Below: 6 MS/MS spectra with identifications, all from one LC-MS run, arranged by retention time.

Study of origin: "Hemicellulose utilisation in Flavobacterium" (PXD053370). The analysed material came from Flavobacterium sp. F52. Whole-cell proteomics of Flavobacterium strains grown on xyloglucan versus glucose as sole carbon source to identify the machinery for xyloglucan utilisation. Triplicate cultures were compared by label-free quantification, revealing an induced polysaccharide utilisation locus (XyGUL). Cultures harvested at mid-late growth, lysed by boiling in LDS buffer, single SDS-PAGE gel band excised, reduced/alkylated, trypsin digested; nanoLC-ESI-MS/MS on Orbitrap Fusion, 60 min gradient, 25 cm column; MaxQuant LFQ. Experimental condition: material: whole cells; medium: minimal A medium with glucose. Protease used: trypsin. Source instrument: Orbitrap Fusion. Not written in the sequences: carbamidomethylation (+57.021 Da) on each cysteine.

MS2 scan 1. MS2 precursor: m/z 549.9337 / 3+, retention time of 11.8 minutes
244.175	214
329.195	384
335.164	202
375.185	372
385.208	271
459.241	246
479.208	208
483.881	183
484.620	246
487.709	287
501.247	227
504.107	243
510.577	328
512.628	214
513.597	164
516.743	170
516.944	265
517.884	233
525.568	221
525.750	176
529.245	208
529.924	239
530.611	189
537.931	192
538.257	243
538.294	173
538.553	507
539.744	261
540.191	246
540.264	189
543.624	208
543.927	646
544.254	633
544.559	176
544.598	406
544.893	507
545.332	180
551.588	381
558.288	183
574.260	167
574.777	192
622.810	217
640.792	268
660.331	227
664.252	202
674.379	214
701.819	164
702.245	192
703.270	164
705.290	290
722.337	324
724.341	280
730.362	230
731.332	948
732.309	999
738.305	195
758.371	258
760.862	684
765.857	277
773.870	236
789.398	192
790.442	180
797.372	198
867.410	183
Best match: TSGRVDDQDEEKIR (prob. 99%)
Molecular formula: C65H110N22O28; Calculated monoisotopic mass: 1646.7860 Da; Intensity explained: 24%
Peak annotations: 545.332 y4+; 674.379 y5+; 789.398 y6+; 459.241 y7++; 516.743 y8++; 574.260 y9++; 730.362 y12++; 773.870 y13++; 731.332 b7+; 487.709 b9++; 479.208 b9-NH3++; 543.927 prec-H2O+++; 544.254 prec-NH3+++

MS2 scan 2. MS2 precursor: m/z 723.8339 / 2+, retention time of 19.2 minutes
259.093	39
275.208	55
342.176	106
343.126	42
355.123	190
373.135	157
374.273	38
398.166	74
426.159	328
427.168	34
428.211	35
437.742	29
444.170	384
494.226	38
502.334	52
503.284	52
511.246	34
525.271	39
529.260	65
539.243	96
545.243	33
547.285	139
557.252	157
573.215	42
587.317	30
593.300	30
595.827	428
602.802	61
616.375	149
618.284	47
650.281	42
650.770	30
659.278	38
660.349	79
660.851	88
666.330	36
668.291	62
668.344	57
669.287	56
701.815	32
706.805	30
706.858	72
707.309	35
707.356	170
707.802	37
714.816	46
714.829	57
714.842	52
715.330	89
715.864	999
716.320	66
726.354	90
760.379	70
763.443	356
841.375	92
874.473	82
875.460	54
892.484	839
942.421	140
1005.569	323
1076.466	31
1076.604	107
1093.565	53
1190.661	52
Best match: INNYTTM[Oxidation]ESMVK (prob. 90%)
Molecular formula: C60H99N15O22S2; Calculated monoisotopic mass: 1445.6531 Da; Intensity explained: 7%
Peak annotations: 593.300 y5+; 841.375 y7+; 942.421 y8+; 342.176 b3+; 714.829 prec-H2O++; 715.330 prec-NH3++

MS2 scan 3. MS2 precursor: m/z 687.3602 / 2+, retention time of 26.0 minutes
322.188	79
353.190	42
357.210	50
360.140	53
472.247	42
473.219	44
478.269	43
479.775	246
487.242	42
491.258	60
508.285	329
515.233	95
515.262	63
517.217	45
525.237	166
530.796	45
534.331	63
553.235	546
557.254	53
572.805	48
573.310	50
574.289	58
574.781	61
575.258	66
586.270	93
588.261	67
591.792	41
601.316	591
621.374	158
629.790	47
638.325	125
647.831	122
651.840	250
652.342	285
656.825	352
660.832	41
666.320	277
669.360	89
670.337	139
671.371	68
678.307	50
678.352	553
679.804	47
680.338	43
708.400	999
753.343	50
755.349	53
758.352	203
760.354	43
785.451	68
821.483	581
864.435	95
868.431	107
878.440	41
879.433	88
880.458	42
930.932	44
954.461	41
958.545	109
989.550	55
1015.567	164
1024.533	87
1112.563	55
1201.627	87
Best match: ATGEGHISSIVFR (prob. 99%)
Molecular formula: C60H96N18O19; Calculated monoisotopic mass: 1372.7099 Da; Intensity explained: 65%
Peak annotations: 322.188 y2+; 534.331 y4+; 621.374 y5+; 708.400 y6+; 821.483 y7+; 958.545 y8+; 479.775 y8++; 1015.567 y9+; 508.285 y9++; 572.805 y10++; 1201.627 y11+; 601.316 y11++; 651.840 y12++; 553.235 b6+; 666.320 b7+; 753.343 b8+; 525.237 a6+; 638.325 a7+; 678.352 prec-H2O++; 573.310 y10++ isotope; 652.342 y12++ isotope
Probably co-isolated: AKAETGLLMGTEVATAAHCK (3+, m/z 687.02): 515.233 y4+; 586.270 y5+; 671.371 b7+; 758.352 y7+

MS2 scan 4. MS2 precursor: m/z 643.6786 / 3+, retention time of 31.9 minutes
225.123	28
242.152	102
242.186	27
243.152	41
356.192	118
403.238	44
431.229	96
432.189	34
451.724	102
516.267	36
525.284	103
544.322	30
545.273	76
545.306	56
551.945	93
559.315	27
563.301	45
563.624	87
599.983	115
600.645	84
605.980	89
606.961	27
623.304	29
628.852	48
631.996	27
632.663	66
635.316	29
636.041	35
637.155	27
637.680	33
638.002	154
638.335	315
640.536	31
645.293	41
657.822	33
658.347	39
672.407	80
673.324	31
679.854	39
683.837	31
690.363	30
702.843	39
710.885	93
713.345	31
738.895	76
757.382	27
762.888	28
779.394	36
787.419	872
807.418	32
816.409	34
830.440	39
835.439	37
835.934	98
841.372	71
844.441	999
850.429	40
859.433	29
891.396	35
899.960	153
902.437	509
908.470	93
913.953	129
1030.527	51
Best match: LQNP[Oxidation]GFLLKPDMNANIK (prob. 98%)
Molecular formula: C86H141N23O25S; Calculated monoisotopic mass: 1928.0190 Da; Intensity explained: 69%
Peak annotations: 559.315 y5+; 690.363 y6+; 902.437 y8+; 451.724 y8++; 1030.527 y9+; 628.852 y11++; 787.419 y14++; 525.284 y14+++; 844.441 y15++; 908.470 y16++; 605.980 y16+++; 242.152 b2+; 356.192 b3+; 673.324 b6+; 242.186 y2-H2O+; 563.301 y10-H2O++; 835.934 y15-NH3++; 899.960 y16-NH3++; 225.123 b2-NH3+; 637.680 prec-H2O+++; 638.002 prec-NH3+++; 431.229 internal P[Oxidation]GFL; 432.189 internal NP[Oxidation]GF; 672.407 internal P[Oxidation]GFLLK; 638.335 prec-NH3+++ isotope

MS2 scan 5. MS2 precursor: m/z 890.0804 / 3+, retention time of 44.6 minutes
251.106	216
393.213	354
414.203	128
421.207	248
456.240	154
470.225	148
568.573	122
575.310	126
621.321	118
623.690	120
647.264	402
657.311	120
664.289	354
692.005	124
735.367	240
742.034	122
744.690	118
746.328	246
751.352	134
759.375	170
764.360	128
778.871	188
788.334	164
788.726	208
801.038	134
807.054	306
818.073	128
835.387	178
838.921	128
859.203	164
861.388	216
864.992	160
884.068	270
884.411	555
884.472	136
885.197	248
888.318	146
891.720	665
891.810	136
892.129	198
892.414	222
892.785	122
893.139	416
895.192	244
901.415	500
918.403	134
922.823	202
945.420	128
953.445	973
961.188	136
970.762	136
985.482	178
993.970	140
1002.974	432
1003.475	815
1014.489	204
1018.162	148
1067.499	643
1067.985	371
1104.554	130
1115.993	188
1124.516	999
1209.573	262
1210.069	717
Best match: SYGLNEVADYWEQVIIM[Oxidation]NDHQK (prob. 90%)
Molecular formula: C118H174N30O39S; Calculated monoisotopic mass: 2667.2275 Da; Intensity explained: 55%
Peak annotations: 788.334 y6+; 901.415 y7+; 1014.489 y8+; 621.321 y10++; 778.871 y12++; 953.445 y15++; 1002.974 y16++; 1067.499 y17++; 1124.516 y18++; 1209.573 y20++; 251.106 b2+; 421.207 b4+; 664.289 b6+; 993.970 y16-H2O++; 1115.993 y18-NH3++; 647.264 b6-NH3+; 746.328 b7-NH3+; 393.213 a4+; 884.068 prec-H2O+++; 884.411 prec-NH3+++; 456.240 internal LNEV; 1003.475 y16++ isotope; 1210.069 y20++ isotope

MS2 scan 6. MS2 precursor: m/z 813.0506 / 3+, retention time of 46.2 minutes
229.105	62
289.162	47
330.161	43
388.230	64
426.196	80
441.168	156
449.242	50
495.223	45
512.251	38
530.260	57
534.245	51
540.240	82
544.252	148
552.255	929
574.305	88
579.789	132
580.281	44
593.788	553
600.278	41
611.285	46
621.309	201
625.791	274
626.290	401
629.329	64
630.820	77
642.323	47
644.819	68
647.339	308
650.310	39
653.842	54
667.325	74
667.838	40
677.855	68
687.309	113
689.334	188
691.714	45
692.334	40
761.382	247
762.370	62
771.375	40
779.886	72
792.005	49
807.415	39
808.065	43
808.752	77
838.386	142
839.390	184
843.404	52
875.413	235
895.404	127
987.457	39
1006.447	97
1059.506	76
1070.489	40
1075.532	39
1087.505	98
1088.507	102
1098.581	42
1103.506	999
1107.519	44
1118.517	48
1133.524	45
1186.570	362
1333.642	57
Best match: VTEFGINPDNVFPMWDWVGGR selected as M+1 (prob. 90%)
Molecular formula: C113H158N28O31S; Calculated monoisotopic mass: 2435.1369 Da; Intensity explained: 64%
Peak annotations: 289.162 y3+; 388.230 y4+; 574.305 y5+; 689.334 y6+; 875.413 y7+; 1006.447 y8+; 1103.506 y9+; 552.255 y9++; 625.791 y10++; 838.386 y14++; 895.404 y15++; 1118.517 y19++; 330.161 b3+; 647.339 b6+; 761.382 b7+; 1087.505 b10+; 1186.570 b11+; 1333.642 b12+; 495.223 y8-NH3++; 629.329 b6-H2O+; 1070.489 b10-NH3+; 1059.506 a10+; 426.196 internal PDNV; 441.168 internal NPDN; 626.290 y10++ isotope; 1088.507 b10+ isotope